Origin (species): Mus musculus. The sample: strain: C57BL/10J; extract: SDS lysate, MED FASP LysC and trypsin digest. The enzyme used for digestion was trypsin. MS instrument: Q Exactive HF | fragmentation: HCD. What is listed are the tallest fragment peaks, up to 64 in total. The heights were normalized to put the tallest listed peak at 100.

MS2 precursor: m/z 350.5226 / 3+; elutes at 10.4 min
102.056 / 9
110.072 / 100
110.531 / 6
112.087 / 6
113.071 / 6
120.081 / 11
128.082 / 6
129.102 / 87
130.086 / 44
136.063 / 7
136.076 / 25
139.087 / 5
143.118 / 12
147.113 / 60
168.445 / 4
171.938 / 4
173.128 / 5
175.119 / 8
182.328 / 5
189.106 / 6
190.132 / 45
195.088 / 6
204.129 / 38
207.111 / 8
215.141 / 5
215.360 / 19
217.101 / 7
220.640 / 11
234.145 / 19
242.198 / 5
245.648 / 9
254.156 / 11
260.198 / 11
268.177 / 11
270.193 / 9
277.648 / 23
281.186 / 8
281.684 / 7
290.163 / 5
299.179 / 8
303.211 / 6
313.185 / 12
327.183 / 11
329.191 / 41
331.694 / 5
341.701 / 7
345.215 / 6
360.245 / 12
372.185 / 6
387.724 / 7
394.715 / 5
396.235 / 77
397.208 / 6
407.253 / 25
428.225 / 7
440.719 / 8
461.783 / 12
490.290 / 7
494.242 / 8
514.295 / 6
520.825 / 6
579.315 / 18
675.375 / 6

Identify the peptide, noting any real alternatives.
RIHM[Oxidation]VYSK
Estimated probability: 95%
Other contenders: n/a

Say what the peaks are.
imm(H) = 110.07, y1-H2O+ = 129.10, y1+ = 147.11, y1-NH3+ = 130.09, parent-CH4SO+++ = 329.19, b3++ = 204.13, imm(Y) = 136.08, b3+ = 407.25, b4++ = 277.65, y2+ = 234.15, y5-CH4SO+ = 579.32, b5++ = 327.18, b2+ = 270.19, b4-CH4SO+ = 490.29, y3+ = 397.21, imm(R-NH3) = 112.09, a2+ = 242.20